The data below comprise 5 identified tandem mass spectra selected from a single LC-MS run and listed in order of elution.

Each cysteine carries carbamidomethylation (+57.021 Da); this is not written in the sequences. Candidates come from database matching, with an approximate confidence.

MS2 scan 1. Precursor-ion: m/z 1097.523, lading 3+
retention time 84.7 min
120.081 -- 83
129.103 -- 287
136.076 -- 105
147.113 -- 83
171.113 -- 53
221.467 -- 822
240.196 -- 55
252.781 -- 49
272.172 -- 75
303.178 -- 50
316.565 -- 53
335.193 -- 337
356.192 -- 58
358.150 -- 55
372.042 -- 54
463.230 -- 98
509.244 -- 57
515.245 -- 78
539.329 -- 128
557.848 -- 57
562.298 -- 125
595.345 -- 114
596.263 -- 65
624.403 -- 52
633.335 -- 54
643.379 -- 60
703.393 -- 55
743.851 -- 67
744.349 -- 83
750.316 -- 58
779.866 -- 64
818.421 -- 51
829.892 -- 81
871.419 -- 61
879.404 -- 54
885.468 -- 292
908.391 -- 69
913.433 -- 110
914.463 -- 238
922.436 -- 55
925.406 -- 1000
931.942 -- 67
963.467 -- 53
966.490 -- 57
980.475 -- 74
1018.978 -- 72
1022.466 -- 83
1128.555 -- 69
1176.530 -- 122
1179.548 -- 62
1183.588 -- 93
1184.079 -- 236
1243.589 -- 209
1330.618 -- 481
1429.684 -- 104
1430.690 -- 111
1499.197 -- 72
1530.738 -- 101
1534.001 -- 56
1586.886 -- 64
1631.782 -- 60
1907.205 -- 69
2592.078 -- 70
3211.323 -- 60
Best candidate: KFGNSEFDPPGPNVATTTVSDDVSMTFITSK isolated at M+1
Certainty: 85%
Other possibilities: another sequence or form (15%)
Molecular formula: C144H221N35O51S; Calculated monoisotopic mass: 3288.5496 Da; Bond coverage: 14 of 30
Marked peaks:
120.081 -- 83 [immonium F]
129.103 -- 287 [y1-H2O]
136.076 -- 105 [none]
147.113 -- 83 [y1]
171.113 -- 53 [internal VA]
221.467 -- 822 [none]
240.196 -- 55 [none]
252.781 -- 49 [none]
272.172 -- 75 [none]
303.178 -- 50 [none]
316.565 -- 53 [none]
335.193 -- 337 [y3]
356.192 -- 58 [none]
358.150 -- 55 [none]
372.042 -- 54 [none]
463.230 -- 98 [internal PPGPN]
509.244 -- 57 [none]
515.245 -- 78 [none]
539.329 -- 128 [none]
557.848 -- 57 [none]
562.298 -- 125 [internal PPGPNV]
595.345 -- 114 [y5]
596.263 -- 65 [none]
624.403 -- 52 [none]
633.335 -- 54 [none]
643.379 -- 60 [none]
703.393 -- 55 [none]
743.851 -- 67 [b14++]
744.349 -- 83 [b14++ 13C]
750.316 -- 58 [none]
779.866 -- 64 [none]
818.421 -- 51 [none]
829.892 -- 81 [b16++]
871.419 -- 61 [b17-H2O++]
879.404 -- 54 [none]
885.468 -- 292 [none]
908.391 -- 69 [none]
913.433 -- 110 [none]
914.463 -- 238 [y8]
922.436 -- 55 [b18-NH3++]
925.406 -- 1000 [b8]
931.942 -- 67 [none]
963.467 -- 53 [none]
966.490 -- 57 [none]
980.475 -- 74 [b19++]
1018.978 -- 72 [none]
1022.466 -- 83 [b9]
1128.555 -- 69 [y10]
1176.530 -- 122 [b11]
1179.548 -- 62 [b23-H2O++]
1183.588 -- 93 [none]
1184.079 -- 236 [none]
1243.589 -- 209 [y11]
1330.618 -- 481 [y12]
1429.684 -- 104 [y13]
1430.690 -- 111 [y13 13C]
1499.197 -- 72 [y29-NH3++]
1530.738 -- 101 [y14]
1534.001 -- 56 [none]
1586.886 -- 64 [none]
1631.782 -- 60 [y15]
1907.205 -- 69 [none]
2592.078 -- 70 [none]
3211.323 -- 60 [none]

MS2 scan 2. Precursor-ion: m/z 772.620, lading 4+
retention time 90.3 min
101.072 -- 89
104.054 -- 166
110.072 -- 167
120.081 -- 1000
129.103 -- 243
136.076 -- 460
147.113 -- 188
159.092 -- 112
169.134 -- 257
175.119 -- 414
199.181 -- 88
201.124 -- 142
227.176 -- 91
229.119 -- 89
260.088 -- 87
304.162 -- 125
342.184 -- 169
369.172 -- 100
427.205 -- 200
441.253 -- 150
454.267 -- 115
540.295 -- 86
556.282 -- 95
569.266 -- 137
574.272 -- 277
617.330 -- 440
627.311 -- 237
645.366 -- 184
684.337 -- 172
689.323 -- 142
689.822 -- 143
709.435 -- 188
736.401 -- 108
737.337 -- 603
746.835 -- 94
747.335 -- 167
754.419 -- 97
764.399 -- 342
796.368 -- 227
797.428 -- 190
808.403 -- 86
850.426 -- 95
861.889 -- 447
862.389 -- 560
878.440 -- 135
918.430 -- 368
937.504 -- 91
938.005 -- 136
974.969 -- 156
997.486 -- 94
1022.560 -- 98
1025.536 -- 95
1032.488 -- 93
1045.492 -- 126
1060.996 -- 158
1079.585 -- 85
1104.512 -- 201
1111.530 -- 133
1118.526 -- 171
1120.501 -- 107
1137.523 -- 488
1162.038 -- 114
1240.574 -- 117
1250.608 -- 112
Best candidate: [Acetyl]-KGDLYFNSGDLLMVDHENFIYFHDR
Certainty: 90%
Molecular formula: C141H199N35O42S; Calculated monoisotopic mass: 3086.4233 Da; Bond coverage: 17 of 24
Marked peaks:
101.072 -- 89 [none]
104.054 -- 166 [immonium M]
110.072 -- 167 [immonium H]
120.081 -- 1000 [immonium F]
129.103 -- 243 [none]
136.076 -- 460 [immonium Y]
147.113 -- 188 [none]
159.092 -- 112 [none]
169.134 -- 257 [none]
175.119 -- 414 [y1]
199.181 -- 88 [internal LL-CO]
201.124 -- 142 [internal DL-CO]
227.176 -- 91 [internal LL]
229.119 -- 89 [internal DL]
260.088 -- 87 [internal SGD]
304.162 -- 125 [none]
342.184 -- 169 [none]
369.172 -- 100 [y5++]
427.205 -- 200 [y3]
441.253 -- 150 [none]
454.267 -- 115 [none]
540.295 -- 86 [none]
556.282 -- 95 [none]
569.266 -- 137 [none]
574.272 -- 277 [y4]
617.330 -- 440 [none]
627.311 -- 237 [none]
645.366 -- 184 [none]
684.337 -- 172 [none]
689.323 -- 142 [y10++]
689.822 -- 143 [y10++ 13C]
709.435 -- 188 [none]
736.401 -- 108 [none]
737.337 -- 603 [y5]
746.835 -- 94 [y11++]
747.335 -- 167 [y11++ 13C]
754.419 -- 97 [none]
764.399 -- 342 [none]
796.368 -- 227 [y12++]
797.428 -- 190 [none]
808.403 -- 86 [none]
850.426 -- 95 [y6]
861.889 -- 447 [y13++]
862.389 -- 560 [y13++ 13C]
878.440 -- 135 [none]
918.430 -- 368 [y14++]
937.504 -- 91 [none]
938.005 -- 136 [none]
974.969 -- 156 [y15++]
997.486 -- 94 [y7]
1022.560 -- 98 [none]
1025.536 -- 95 [none]
1032.488 -- 93 [y16++]
1045.492 -- 126 [none]
1060.996 -- 158 [y17++]
1079.585 -- 85 [none]
1104.512 -- 201 [y18++]
1111.530 -- 133 [y8]
1118.526 -- 171 [none]
1120.501 -- 107 [none]
1137.523 -- 488 [none]
1162.038 -- 114 [none]
1240.574 -- 117 [y9]
1250.608 -- 112 [none]

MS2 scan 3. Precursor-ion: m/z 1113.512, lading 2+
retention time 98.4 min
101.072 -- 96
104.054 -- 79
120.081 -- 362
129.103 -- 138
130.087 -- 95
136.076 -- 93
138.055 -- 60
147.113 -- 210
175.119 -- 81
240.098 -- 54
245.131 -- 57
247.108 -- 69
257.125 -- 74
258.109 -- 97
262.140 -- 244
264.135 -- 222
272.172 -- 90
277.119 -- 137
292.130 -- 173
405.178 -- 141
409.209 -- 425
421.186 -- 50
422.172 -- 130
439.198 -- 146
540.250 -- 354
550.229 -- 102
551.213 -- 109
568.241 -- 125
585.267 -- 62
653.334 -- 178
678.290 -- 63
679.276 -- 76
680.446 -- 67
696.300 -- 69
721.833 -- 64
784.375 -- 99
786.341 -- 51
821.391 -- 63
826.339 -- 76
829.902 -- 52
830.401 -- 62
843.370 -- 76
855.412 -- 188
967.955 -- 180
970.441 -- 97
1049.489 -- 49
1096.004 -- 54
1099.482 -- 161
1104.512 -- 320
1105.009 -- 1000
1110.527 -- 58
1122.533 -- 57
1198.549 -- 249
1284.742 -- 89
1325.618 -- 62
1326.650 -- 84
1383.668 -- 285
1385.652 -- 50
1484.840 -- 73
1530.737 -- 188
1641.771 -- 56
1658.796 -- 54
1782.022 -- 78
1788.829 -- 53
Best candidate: QYFEQFGKVEDAMLMFDK
Certainty: 99%
Molecular formula: C102H148N22O30S2; Calculated monoisotopic mass: 2225.0173 Da; Bond coverage: 17 of 17
Marked peaks:
101.072 -- 96 [a1]
104.054 -- 79 [immonium M]
120.081 -- 362 [immonium F]
129.103 -- 138 [y1-H2O]
130.087 -- 95 [y1-NH3]
136.076 -- 93 [immonium Y]
138.055 -- 60 [none]
147.113 -- 210 [y1]
175.119 -- 81 [none]
240.098 -- 54 [internal EQ-H2O]
245.131 -- 57 [internal ML]
247.108 -- 69 [none]
257.125 -- 74 [none]
258.109 -- 97 [internal EQ]
262.140 -- 244 [y2]
264.135 -- 222 [a2]
272.172 -- 90 [none]
277.119 -- 137 [internal FE]
292.130 -- 173 [b2]
405.178 -- 141 [internal FEQ]
409.209 -- 425 [y3]
421.186 -- 50 [b3-H2O]
422.172 -- 130 [b3-NH3]
439.198 -- 146 [b3]
540.250 -- 354 [y4]
550.229 -- 102 [b4-H2O]
551.213 -- 109 [b4-NH3]
568.241 -- 125 [b4]
585.267 -- 62 [none]
653.334 -- 178 [y5]
678.290 -- 63 [b5-H2O]
679.276 -- 76 [b5-NH3]
680.446 -- 67 [none]
696.300 -- 69 [b5]
721.833 -- 64 [b12++]
784.375 -- 99 [y6]
786.341 -- 51 [none]
821.391 -- 63 [y14-NH3++]
826.339 -- 76 [b6-NH3]
829.902 -- 52 [y14++]
830.401 -- 62 [y14++ 13C]
843.370 -- 76 [b6]
855.412 -- 188 [y7]
967.955 -- 180 [y16++]
970.441 -- 97 [y8]
1049.489 -- 49 [y17++]
1096.004 -- 54 [none]
1099.482 -- 161 [y9]
1104.512 -- 320 [precursor-H2O++]
1105.009 -- 1000 [precursor-NH3++]
1110.527 -- 58 [b9-NH3]
1122.533 -- 57 [none]
1198.549 -- 249 [y10]
1284.742 -- 89 [none]
1325.618 -- 62 [none]
1326.650 -- 84 [y11]
1383.668 -- 285 [y12]
1385.652 -- 50 [none]
1484.840 -- 73 [none]
1530.737 -- 188 [y13]
1641.771 -- 56 [y14-NH3]
1658.796 -- 54 [y14]
1782.022 -- 78 [none]
1788.829 -- 53 [none]
Looks chimeric with: MSVQPTVSLGGFEITPPVVLR (2+, m/z 1114.11): y1 175.12, y6 680.45, y12 1284.74, y14 1484.84, y17 1782.02

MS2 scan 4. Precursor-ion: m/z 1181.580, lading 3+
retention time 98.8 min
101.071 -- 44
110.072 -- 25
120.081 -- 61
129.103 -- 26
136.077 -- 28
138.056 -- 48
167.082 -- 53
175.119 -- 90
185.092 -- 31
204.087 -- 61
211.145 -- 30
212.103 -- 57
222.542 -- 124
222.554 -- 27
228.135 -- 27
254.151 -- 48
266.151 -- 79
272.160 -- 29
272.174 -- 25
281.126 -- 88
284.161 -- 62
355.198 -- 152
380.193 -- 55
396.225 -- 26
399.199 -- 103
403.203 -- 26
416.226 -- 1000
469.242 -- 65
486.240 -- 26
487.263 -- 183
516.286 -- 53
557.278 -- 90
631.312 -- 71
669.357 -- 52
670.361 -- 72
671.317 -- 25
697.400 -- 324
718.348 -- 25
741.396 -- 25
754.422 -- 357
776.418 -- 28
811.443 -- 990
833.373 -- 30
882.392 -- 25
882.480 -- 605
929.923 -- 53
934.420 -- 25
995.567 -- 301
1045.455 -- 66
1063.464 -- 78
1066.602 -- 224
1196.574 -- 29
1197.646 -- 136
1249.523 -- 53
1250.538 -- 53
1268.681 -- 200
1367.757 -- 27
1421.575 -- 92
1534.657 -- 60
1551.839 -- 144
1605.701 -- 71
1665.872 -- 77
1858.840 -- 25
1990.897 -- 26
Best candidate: LASMLDSDTEGEGDIAGTINPSVAMAIAGGPLAPGSR isolated at M+1
Certainty: 90%
Molecular formula: C148H245N41O55S2; Calculated monoisotopic mass: 3540.7076 Da; Bond coverage: 26 of 36
Marked peaks:
101.071 -- 44 [none]
110.072 -- 25 [none]
120.081 -- 61 [none]
129.103 -- 26 [none]
136.077 -- 28 [none]
138.056 -- 48 [none]
167.082 -- 53 [internal PS-H2O]
175.119 -- 90 [y1]
185.092 -- 31 [internal PS]
204.087 -- 61 [none]
211.145 -- 30 [internal PL]
212.103 -- 57 [internal NP]
222.542 -- 124 [none]
222.554 -- 27 [none]
228.135 -- 27 [internal IN]
254.151 -- 48 [b3-H2O]
266.151 -- 79 [internal PSV-H2O]
272.160 -- 29 [b3]
272.174 -- 25 [none]
281.126 -- 88 [none]
284.161 -- 62 [internal PSV]
355.198 -- 152 [internal PSVA]
380.193 -- 55 [none]
396.225 -- 26 [none]
399.199 -- 103 [y4-NH3]
403.203 -- 26 [b4]
416.226 -- 1000 [y4]
469.242 -- 65 [none]
486.240 -- 26 [internal PSVAM]
487.263 -- 183 [y5]
516.286 -- 53 [b5]
557.278 -- 90 [internal PSVAMA]
631.312 -- 71 [b6]
669.357 -- 52 [none]
670.361 -- 72 [none]
671.317 -- 25 [none]
697.400 -- 324 [y7]
718.348 -- 25 [b7]
741.396 -- 25 [none]
754.422 -- 357 [y8]
776.418 -- 28 [y17++]
811.443 -- 990 [y9]
833.373 -- 30 [b8]
882.392 -- 25 [none]
882.480 -- 605 [y10]
929.923 -- 53 [none]
934.420 -- 25 [b9]
995.567 -- 301 [y11]
1045.455 -- 66 [b10-H2O]
1063.464 -- 78 [b10]
1066.602 -- 224 [y12]
1196.574 -- 29 [none]
1197.646 -- 136 [y13]
1249.523 -- 53 [b12]
1250.538 -- 53 [none]
1268.681 -- 200 [y14]
1367.757 -- 27 [y15]
1421.575 -- 92 [b14]
1534.657 -- 60 [b15]
1551.839 -- 144 [y17]
1605.701 -- 71 [b16]
1665.872 -- 77 [y18]
1858.840 -- 25 [b19-H2O]
1990.897 -- 26 [b20]

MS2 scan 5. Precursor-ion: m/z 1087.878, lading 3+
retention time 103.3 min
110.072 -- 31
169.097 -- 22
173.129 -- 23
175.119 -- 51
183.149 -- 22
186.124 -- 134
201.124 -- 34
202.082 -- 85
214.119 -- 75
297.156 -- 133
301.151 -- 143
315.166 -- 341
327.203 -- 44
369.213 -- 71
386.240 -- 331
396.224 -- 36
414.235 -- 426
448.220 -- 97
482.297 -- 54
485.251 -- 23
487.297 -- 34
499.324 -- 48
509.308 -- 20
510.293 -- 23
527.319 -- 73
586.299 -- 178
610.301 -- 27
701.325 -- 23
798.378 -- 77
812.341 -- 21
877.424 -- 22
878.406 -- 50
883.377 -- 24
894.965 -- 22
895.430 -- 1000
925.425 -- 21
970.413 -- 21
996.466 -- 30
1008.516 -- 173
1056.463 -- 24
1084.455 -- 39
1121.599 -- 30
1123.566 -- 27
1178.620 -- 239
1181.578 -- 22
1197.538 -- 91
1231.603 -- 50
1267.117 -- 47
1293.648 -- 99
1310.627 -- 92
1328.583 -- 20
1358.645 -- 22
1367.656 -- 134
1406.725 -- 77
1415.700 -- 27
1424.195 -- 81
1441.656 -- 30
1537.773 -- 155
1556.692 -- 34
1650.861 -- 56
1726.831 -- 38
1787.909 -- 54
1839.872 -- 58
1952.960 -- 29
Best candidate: LSNVINSATDTEEVHIMLDGLLPPDTYFR isolated at M+1
Certainty: 90%
Molecular formula: C144H226N36O48S; Calculated monoisotopic mass: 3259.6071 Da; Bond coverage: 22 of 28
Marked peaks:
110.072 -- 31 [immonium H]
169.097 -- 22 [none]
173.129 -- 23 [a2]
175.119 -- 51 [y1]
183.149 -- 22 [none]
186.124 -- 134 [internal NV-CO]
201.124 -- 34 [b2]
202.082 -- 85 [internal SN]
214.119 -- 75 [internal NV]
297.156 -- 133 [b3-H2O]
301.151 -- 143 [internal SNV]
315.166 -- 341 [b3]
327.203 -- 44 [internal NVI]
369.213 -- 71 [none]
386.240 -- 331 [a4]
396.224 -- 36 [b4-H2O]
414.235 -- 426 [b4]
448.220 -- 97 [y7++]
482.297 -- 54 [none]
485.251 -- 23 [y3]
487.297 -- 34 [none]
499.324 -- 48 [a5]
509.308 -- 20 [b5-H2O]
510.293 -- 23 [b5-NH3]
527.319 -- 73 [b5]
586.299 -- 178 [y4]
610.301 -- 27 [none]
701.325 -- 23 [y5]
798.378 -- 77 [y6]
812.341 -- 21 [none]
877.424 -- 22 [y7-H2O]
878.406 -- 50 [y7-NH3]
883.377 -- 24 [none]
894.965 -- 22 [none]
895.430 -- 1000 [y7]
925.425 -- 21 [none]
970.413 -- 21 [none]
996.466 -- 30 [none]
1008.516 -- 173 [y8]
1056.463 -- 24 [none]
1084.455 -- 39 [none]
1121.599 -- 30 [y9]
1123.566 -- 27 [y19++]
1178.620 -- 239 [y10]
1181.578 -- 22 [none]
1197.538 -- 91 [none]
1231.603 -- 50 [y21++]
1267.117 -- 47 [y22++]
1293.648 -- 99 [y11]
1310.627 -- 92 [y23++]
1328.583 -- 20 [none]
1358.645 -- 22 [y24-H2O++]
1367.656 -- 134 [y24++]
1406.725 -- 77 [y12]
1415.700 -- 27 [none]
1424.195 -- 81 [y25++]
1441.656 -- 30 [none]
1537.773 -- 155 [y13]
1556.692 -- 34 [none]
1650.861 -- 56 [y14]
1726.831 -- 38 [none]
1787.909 -- 54 [y15]
1839.872 -- 58 [none]
1952.960 -- 29 [none]

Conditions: Organism(s): Homo sapiens. Experimental condition: material: kidney tissue; method: LC-MS/MS, Q Exactive HF. Enzymatic digestion was performed using trypsin. Fragmentation was done with HCD.